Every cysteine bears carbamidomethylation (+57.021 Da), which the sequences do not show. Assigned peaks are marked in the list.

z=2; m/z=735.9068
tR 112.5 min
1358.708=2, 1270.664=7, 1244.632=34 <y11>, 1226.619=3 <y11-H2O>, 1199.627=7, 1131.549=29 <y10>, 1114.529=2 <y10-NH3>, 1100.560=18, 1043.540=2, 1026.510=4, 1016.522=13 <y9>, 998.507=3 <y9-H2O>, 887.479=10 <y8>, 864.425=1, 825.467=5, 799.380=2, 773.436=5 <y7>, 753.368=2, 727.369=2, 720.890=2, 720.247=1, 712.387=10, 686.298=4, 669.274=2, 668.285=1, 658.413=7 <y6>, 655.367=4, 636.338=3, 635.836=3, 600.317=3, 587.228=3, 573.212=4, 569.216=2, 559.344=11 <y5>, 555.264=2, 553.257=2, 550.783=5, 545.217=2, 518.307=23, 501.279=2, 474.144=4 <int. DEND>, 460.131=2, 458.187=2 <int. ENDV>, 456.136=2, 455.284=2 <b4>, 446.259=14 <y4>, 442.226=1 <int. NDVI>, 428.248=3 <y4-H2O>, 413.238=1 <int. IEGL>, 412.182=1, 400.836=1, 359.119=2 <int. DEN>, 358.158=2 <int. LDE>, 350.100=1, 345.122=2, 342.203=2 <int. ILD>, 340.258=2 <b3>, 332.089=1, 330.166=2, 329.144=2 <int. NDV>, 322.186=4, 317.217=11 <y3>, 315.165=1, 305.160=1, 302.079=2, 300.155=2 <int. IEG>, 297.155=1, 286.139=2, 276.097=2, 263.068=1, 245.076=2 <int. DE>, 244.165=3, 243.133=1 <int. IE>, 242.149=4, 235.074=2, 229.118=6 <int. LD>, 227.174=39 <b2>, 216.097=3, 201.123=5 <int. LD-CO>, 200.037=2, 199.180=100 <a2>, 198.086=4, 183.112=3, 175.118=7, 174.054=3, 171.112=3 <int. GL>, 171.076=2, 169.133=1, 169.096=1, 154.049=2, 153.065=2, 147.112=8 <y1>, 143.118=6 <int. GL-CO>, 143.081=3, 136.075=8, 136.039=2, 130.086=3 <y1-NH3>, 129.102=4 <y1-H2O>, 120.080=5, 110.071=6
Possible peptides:
1. LILDENDVIEGLK (almost certain)
Formula: C65H111N15O23 | Mass error: +0.9 ppm | Explained intensity: 61% | Backbone bonds with an ion: 10 of 12 | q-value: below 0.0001 | Order taken from the database: G11-L12

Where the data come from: Experimental condition: organism: Arabidopsis thaliana; strain: Col-0; material: purified chloroplasts from rosette leaves; time: about 9 weeks after sowing; medium: potting mix, short day (10 h light); extract: PreOmics iST lysis, S-trap tryptic digest. Digestion of the proteins employed trypsin. The instrument in this experiment was Q Exactive HF; ions were fragmented by HCD.